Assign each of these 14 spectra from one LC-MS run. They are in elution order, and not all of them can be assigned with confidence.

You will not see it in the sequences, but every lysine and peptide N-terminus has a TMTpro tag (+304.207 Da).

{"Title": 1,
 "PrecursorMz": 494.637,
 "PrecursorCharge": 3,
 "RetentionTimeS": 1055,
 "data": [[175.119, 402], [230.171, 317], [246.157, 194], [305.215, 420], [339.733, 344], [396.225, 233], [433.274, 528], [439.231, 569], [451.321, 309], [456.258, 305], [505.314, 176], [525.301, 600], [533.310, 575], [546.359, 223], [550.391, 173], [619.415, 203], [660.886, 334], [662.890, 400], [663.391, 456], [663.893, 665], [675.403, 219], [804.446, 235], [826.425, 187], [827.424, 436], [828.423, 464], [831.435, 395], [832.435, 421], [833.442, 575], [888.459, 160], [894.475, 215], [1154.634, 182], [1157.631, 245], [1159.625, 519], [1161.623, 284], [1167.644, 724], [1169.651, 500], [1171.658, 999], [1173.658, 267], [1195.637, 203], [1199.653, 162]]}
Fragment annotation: 451.321 y1 +K, 339.733 y3^2 +AR, 433.274 b1 +Q, 546.359 b2 +I, 675.403 b3 +E, 804.446 b4 +E, 305.215 intact tag
Best match: QIEEARK
How sure: 70%

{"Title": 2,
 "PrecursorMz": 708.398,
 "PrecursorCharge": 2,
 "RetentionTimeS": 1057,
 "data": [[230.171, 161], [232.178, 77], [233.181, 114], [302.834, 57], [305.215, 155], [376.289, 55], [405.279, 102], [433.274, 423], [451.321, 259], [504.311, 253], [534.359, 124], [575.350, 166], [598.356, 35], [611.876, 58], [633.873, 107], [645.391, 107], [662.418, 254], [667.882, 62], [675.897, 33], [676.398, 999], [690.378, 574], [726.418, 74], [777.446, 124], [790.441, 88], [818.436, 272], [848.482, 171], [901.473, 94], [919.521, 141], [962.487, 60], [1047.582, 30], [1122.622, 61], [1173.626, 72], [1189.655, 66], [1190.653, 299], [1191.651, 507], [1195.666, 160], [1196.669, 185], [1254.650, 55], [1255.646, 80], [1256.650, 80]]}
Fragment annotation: 451.321 y1 +K, 598.356 y2 +M[+15.9949], 726.418 y3 +Q, 433.274 b1 +Q, 504.311 b2 +A, 575.350 b3 +A, 690.378 b4 +D, 818.436 b5 +Q, 534.359 y2-CH4SO, 662.418 y3-CH4SO, 777.446 y4-CH4SO, 848.482 y5-CH4SO, 919.521 y6-CH4SO, 901.473 b6-CH4SO, 405.279 a1, 790.441 a5, 676.398 prec-CH4SO^2, 305.215 intact tag
Best match: QAADQM[+15.9949]K
How sure: 99%
Elemental formula: C47[13C]14H104N12[15N]4O19S
Share of listed intensity explained: 63%
Backbone bonds with an ion: 6 of 6
Residues the ladder does not order: none

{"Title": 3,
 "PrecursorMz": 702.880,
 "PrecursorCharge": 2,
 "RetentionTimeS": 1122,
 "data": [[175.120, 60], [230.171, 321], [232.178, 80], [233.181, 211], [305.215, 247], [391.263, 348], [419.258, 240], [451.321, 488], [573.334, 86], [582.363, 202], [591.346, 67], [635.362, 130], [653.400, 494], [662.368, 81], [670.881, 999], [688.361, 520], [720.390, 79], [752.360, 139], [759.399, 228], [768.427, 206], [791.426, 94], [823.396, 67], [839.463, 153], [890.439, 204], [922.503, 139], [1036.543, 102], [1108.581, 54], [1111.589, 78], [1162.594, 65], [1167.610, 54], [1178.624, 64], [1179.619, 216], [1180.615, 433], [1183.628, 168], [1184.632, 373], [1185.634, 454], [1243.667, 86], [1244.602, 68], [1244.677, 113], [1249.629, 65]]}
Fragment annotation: 451.321 y1 +K, 582.363 y2 +M, 653.400 y3 +A, 768.427 y4 +D, 839.463 y5 +A, 419.258 b1 +N, 752.360 b4 +M[+15.9949]AD, 823.396 b5 +A, 922.503 y6-CH4SO, 573.334 b3-CH4SO, 688.361 b4-CH4SO, 759.399 b5-CH4SO, 890.439 b6-CH4SO, 391.263 a1, 670.881 prec-CH4SO^2, 305.215 intact tag
Best match: NM[+15.9949]ADAMK
How sure: 99%
Elemental formula: C46[13C]14H103N11[15N]4O18S2
Share of listed intensity explained: 57%
Backbone bonds with an ion: 6 of 6
Residues the ladder does not order: none

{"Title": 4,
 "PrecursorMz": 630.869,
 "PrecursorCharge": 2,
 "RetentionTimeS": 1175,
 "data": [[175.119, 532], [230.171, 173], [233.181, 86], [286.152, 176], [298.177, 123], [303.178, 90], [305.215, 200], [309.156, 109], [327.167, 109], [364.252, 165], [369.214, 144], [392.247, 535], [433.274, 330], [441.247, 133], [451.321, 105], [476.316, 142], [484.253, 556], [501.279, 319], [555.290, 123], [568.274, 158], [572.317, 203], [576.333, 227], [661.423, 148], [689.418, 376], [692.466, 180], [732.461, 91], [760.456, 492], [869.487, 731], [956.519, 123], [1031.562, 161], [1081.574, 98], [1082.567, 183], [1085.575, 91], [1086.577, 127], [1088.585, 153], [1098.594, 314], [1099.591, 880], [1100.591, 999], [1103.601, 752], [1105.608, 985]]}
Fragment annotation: 175.119 y1 +R, 303.178 y2 +Q, 501.279 y4 +PT, 572.317 y5 +A, 869.487 y8 +PSL, 392.247 b1 +S, 576.333 b3 +PS, 689.418 b4 +L, 760.456 b5 +A, 286.152 y2-NH3, 484.253 y4-NH3, 555.290 y5-NH3, 364.252 a1, 661.423 a4, 732.461 a5, 298.177 int PSL, 309.156 int PTQ-H2O, 327.167 int PTQ, 369.214 int PSLA, 305.215 intact tag
Best match: SPSLAPTQR
How sure: 99%
Elemental formula: C48[13C]7H94N14[15N]2O17
Share of listed intensity explained: 47%
Backbone bonds with an ion: 6 of 8
Residues the ladder does not order: P2-S3, P6-T7

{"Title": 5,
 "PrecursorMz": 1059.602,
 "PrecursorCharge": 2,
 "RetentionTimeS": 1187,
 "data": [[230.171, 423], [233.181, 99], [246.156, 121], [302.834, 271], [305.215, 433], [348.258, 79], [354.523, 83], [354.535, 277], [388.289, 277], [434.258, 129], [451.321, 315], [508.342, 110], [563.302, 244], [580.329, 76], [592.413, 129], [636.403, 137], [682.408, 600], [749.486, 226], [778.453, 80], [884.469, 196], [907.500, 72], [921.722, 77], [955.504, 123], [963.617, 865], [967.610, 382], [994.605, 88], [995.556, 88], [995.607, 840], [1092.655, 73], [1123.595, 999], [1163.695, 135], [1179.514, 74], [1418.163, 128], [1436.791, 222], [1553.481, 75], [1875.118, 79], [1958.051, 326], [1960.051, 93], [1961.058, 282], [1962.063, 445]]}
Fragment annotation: 451.321 y1 +K, 508.342 y2 +G, 682.408 y4 +SS, 884.469 y6 +SD, 955.504 y7 +A, 1123.595 y9 +PA, 778.453 y10^2 +K, 434.258 b1 +E, 563.302 b2 +E, 995.607 b3 +K, 1092.655 b4 +P, 1163.695 b5 +A, 1436.791 b8 +ASD, 967.610 a3, 305.215 intact tag
Best match: EEKPAASDSSGK
How sure: 99%
Elemental formula: C72[13C]21H155N17[15N]6O31
Share of listed intensity explained: 50%
Backbone bonds with an ion: 9 of 11
Residues the ladder does not order: S7-D8

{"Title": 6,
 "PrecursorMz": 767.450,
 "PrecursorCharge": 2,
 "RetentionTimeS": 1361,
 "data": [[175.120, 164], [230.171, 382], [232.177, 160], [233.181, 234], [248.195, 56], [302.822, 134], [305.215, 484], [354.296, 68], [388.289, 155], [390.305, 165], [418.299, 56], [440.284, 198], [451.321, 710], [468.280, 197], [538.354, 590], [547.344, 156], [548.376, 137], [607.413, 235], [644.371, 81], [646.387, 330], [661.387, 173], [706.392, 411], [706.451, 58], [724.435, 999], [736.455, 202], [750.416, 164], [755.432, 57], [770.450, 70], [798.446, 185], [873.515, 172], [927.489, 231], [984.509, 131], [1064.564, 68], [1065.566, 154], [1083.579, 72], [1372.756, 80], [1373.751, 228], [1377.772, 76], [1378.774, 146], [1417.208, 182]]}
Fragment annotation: 451.321 y1 +K, 607.413 y3 +GV, 736.455 y4 +E, 873.515 y5 +H, 418.299 b1 +I, 547.344 b2 +E, 661.387 b3 +N, 798.446 b4 +H, 927.489 b5 +E, 984.509 b6 +G, 1083.579 b7 +V, 1065.566 b7-H2O, 390.305 a1, 770.450 a4, 305.215 intact tag
Best match: IENHEGVK
How sure: 99%
Elemental formula: C55[13C]14H114N14[15N]4O20
Share of listed intensity explained: 37%
Backbone bonds with an ion: 7 of 7
Residues the ladder does not order: none

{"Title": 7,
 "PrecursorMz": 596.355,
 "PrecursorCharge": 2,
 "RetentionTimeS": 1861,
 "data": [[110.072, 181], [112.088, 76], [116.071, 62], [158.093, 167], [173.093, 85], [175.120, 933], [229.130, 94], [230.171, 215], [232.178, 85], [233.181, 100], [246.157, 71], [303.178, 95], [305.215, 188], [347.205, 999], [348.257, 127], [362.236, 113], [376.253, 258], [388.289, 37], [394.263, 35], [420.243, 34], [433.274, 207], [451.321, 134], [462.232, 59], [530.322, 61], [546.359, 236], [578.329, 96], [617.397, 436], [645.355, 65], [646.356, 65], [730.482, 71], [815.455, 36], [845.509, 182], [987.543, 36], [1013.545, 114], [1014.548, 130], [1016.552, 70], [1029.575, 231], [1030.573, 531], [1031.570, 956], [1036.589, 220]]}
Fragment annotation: 175.120 y1 +R, 246.157 y2 +A, 347.205 y3 +T, 462.232 y4 +D, 646.356 y6 +AI, 362.236 b1 +G, 433.274 b2 +A, 546.359 b3 +I, 617.397 b4 +A, 730.482 b5 +I, 845.509 b6 +D, 158.093 y1-NH3, 229.130 y2-NH3, 173.093 int TA, 112.088 imm(R-NH3), 305.215 intact tag
Best match: GAIAIDTAR
How sure: 99%
Elemental formula: C45[13C]7H91N13[15N]2O16
Share of listed intensity explained: 50%
Backbone bonds with an ion: 8 of 8
Residues the ladder does not order: none

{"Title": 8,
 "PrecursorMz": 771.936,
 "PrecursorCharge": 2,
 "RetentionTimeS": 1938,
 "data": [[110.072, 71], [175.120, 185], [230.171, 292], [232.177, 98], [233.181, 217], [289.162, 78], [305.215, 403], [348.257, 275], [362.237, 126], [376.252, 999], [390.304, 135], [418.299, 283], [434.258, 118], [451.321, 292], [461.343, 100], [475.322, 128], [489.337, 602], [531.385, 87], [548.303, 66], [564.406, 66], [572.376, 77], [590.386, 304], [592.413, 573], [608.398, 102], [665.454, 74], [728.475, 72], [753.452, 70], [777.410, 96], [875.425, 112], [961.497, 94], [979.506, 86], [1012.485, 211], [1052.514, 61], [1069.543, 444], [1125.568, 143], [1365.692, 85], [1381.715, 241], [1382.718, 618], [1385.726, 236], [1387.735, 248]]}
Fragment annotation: 175.120 y1 +R, 875.425 y8, 1012.485 y9 +H, 1125.568 y10 +I, 418.299 b1 +L, 531.385 b2 +I, 390.304 a1, 110.072 imm(H), 305.215 intact tag
Best match: LIHGGNEETLR
How sure: 90%
Elemental formula: C60[13C]7H112N18[15N]2O21
Share of listed intensity explained: 19%
Backbone bonds with an ion: 4 of 10
Residues the ladder does not order: G4-L10

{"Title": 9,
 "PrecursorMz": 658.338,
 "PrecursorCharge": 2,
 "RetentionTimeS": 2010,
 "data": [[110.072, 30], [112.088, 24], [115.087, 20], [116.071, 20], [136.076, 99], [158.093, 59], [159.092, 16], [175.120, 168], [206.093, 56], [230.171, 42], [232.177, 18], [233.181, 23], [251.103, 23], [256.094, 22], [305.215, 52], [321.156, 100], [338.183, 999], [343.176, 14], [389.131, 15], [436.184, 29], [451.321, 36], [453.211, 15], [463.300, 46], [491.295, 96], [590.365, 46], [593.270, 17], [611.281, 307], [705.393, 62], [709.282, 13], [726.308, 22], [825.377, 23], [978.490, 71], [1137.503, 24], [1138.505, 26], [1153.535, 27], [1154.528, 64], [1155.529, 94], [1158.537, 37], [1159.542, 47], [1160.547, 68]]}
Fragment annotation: 175.120 y1 +R, 338.183 y2 +Y, 453.211 y3 +D, 611.281 y5 +GT, 726.308 y6 +D, 825.377 y7 +V, 491.295 b1 +W, 590.365 b2 +V, 705.393 b3 +D, 978.490 b6 +GTD, 158.093 y1-NH3, 321.156 y2-NH3, 436.184 y3-NH3, 593.270 y5-H2O, 709.282 y6-NH3, 463.300 a1, 389.131 int DGTD, 112.088 imm(R-NH3), 136.076 imm(Y), 159.092 imm(W), 305.215 intact tag
Best match: WVDGTDYR
How sure: 99%
Elemental formula: C53[13C]7H87N13[15N]2O18
Share of listed intensity explained: 77%
Backbone bonds with an ion: 6 of 7
Residues the ladder does not order: G4-T5

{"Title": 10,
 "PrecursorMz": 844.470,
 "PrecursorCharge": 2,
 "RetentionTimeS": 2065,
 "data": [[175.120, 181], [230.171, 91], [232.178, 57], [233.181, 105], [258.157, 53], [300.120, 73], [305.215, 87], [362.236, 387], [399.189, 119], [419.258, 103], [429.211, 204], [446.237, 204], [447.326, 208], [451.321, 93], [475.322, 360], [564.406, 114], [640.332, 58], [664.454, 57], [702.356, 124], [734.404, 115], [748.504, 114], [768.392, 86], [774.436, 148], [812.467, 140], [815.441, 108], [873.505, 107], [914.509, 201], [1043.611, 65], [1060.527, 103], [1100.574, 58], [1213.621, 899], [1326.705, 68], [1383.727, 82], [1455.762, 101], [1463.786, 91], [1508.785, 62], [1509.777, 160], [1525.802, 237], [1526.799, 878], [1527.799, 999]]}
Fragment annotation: 451.321 y1 +K, 564.406 y2 +L, 419.258 b1 +N, 734.404 b4 +LSD, 1060.527 b7-CH4SO, 812.467 prec-CH4SO^2, 305.215 intact tag
Best match: NLSDM[+15.9949]QDLK
How sure: 90%
Elemental formula: C59[13C]14H124N14[15N]4O24S
Share of listed intensity explained: 10%
Backbone bonds with an ion: 4 of 8
Residues the ladder does not order: L2-D4, M5-D7

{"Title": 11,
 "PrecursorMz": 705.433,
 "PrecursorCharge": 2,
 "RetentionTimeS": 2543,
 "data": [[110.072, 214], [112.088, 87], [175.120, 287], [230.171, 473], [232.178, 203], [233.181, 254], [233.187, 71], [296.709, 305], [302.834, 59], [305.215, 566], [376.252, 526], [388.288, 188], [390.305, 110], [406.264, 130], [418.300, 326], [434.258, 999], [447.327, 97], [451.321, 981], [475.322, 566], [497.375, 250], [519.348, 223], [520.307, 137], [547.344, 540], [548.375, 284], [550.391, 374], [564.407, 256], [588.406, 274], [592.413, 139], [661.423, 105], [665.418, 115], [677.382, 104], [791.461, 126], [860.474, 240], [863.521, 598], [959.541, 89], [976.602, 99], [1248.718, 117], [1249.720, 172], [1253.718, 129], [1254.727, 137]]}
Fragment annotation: 451.321 y1 +K, 550.391 y2 +V, 665.418 y3 +D, 863.521 y5 +PT, 976.602 y6 +I, 434.258 b1 +E, 547.344 b2 +I, 860.474 b5 +PTD, 959.541 b6 +V, 406.264 a1, 519.348 a2, 305.215 intact tag
Best match: EIPTDVK
How sure: 99%
Elemental formula: C51[13C]14H110N10[15N]4O19
Share of listed intensity explained: 45%
Backbone bonds with an ion: 5 of 6
Residues the ladder does not order: P3-T4

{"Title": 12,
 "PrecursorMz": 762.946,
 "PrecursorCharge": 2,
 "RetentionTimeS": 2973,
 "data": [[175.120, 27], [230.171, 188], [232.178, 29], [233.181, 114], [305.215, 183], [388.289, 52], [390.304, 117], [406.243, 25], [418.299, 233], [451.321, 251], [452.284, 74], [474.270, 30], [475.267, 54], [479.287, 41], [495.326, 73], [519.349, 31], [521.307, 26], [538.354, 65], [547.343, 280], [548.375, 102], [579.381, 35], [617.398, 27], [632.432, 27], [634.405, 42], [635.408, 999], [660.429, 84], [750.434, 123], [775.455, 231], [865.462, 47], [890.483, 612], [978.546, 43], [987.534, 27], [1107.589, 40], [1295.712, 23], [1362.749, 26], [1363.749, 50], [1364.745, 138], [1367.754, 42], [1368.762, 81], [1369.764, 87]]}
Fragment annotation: 451.321 y1 +K, 538.354 y2 +S, 635.408 y3 +P, 750.434 y4 +D, 865.462 y5 +D, 978.546 y6 +L, 1107.589 y7 +E, 418.299 b1 +L, 547.343 b2 +E, 660.429 b3 +L, 775.455 b4 +D, 890.483 b5 +D, 987.534 b6 +P, 617.398 y3-H2O, 390.304 a1, 519.349 a2, 632.432 a3, 305.215 intact tag
Best match: LELDDPSK
How sure: 99%
Elemental formula: C55[13C]14H115N11[15N]4O22
Share of listed intensity explained: 72%
Backbone bonds with an ion: 7 of 7
Residues the ladder does not order: none

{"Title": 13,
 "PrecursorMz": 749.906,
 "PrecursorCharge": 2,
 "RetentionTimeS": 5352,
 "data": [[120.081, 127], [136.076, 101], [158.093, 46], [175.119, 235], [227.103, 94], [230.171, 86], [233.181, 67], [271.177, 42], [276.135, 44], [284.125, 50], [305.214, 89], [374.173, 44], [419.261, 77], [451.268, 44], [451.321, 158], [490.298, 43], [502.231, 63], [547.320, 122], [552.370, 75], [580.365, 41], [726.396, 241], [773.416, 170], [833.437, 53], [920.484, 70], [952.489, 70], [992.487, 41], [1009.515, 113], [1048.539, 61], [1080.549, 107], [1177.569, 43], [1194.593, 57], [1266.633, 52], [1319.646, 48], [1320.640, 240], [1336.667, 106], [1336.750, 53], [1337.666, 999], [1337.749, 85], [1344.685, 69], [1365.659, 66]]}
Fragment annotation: 175.119 y1 +R, 451.268 y3 +YI, 726.396 y5 +FQ, 952.489 y7 +PE, 1009.515 y8 +G, 1080.549 y9 +A, 419.261 b1 +N, 490.298 b2 +A, 547.320 b3 +G, 773.416 b5 +PE, 920.484 b6 +F, 1048.539 b7 +Q, 158.093 y1-NH3, 271.177 y2-NH3, 992.487 y8-NH3, 1194.593 b8-NH3, 227.103 int PE, 276.135 int FQ, 284.125 int GPE, 374.173 int PEF, 502.231 int PEFQ, 120.081 imm(F), 136.076 imm(Y), 305.214 intact tag
Best match: NAGPEFQYIR
How sure: 99%
Elemental formula: C62[13C]7H104N16[15N]2O19
Share of listed intensity explained: 49%
Backbone bonds with an ion: 7 of 9
Residues the ladder does not order: P4-E5, Y8-I9

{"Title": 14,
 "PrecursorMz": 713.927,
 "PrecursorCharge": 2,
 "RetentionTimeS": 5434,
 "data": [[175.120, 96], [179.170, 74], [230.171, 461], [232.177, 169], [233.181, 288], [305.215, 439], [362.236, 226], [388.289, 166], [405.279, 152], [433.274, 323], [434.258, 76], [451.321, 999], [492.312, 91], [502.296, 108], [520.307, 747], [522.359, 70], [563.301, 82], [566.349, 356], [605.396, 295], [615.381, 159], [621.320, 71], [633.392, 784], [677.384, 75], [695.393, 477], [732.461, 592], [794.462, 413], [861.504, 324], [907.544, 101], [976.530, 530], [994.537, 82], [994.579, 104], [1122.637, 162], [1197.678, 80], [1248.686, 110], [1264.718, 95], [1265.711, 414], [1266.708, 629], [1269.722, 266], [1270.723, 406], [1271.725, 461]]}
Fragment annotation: 451.321 y1 +K, 566.349 y2 +D, 695.393 y3 +E, 794.462 y4 +V, 907.544 y5 +I, 994.579 y6 +S, 362.236 b1 +G, 433.274 b2 +A, 520.307 b3 +S, 633.392 b4 +I, 732.461 b5 +V, 861.504 b6 +E, 976.530 b7 +D, 677.384 y3-H2O, 502.296 b3-H2O, 615.381 b4-H2O, 405.279 a2, 492.312 a3, 605.396 a4, 305.215 intact tag
Best match: GASIVEDK
How sure: 99%
Elemental formula: C50[13C]14H109N11[15N]4O20
Share of listed intensity explained: 63%
Backbone bonds with an ion: 7 of 7
Residues the ladder does not order: none

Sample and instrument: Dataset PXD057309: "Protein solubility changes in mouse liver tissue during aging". Sample species: Mus musculus. The study examines how protein solubility changes in mouse liver with age, profiling soluble and insoluble (insolubilome) protein fractions. Liver tissue fractions from mice of different ages were TMT 18-plex labelled, pooled and fractionated, so each run holds all conditions. The sample: run type: fraction series; material: liver; fraction: 31. The protease used was trypsin. Instrument: Orbitrap Exploris 480 (fragmentation by HCD).